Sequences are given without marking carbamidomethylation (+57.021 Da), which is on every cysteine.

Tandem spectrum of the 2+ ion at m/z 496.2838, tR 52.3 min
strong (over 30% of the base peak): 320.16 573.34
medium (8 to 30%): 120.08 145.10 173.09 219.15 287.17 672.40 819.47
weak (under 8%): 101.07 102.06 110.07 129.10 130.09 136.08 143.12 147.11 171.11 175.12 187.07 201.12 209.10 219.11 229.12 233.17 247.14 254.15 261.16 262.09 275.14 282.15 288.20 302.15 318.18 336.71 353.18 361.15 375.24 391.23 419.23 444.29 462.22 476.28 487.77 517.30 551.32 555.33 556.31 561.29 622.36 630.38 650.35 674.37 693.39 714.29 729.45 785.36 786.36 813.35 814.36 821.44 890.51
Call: TAFVPTSLR, 99%
Formula: C45H74N12O13
Theoretical neutral mass: 990.5498 Da
Error: +3.2 ppm
Share of listed intensity explained: 78%
Measured neutral mass: 990.553 Da
Fragment annotation:
mz,ion
120.08,F immonium
145.10,a2
173.09,b2
175.12,y1
201.12,int. SL
219.11,int. AF
219.15,int. FV-CO
247.14,int. FV
287.17,y5^2+
288.20,y2
302.15,b3-H2O
318.18,int. AFV
320.16,b3
336.71,y6^2+
375.24,y3
391.23,a4
419.23,b4
476.28,y4
487.77,parent-NH3^2+
555.33,y5-H2O
556.31,y5-NH3
573.34,y5
672.40,y6
819.47,y7
890.51,y8
Likely also present: M[Oxidation]NVLADALK, 2+, precursor 495.77. Ions: y1 147.11, b2 262.09, b3 361.15, y5 517.30, y6 630.38, y7 729.45

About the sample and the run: Organism(s): Cricetulus griseus. Sample conditions: strain: CHO-K1GS (non-antibody producing); material: cell pellet; medium: CD FortiCHO with 4 mM L-glutamine; treatment: cycloheximide before harvest; dose: 100 µg/ml for 5 min; time: 96 h (exponential phase). The proteins had been digested by trypsin. Spectra were recorded on Orbitrap Eclipse using HCD fragmentation.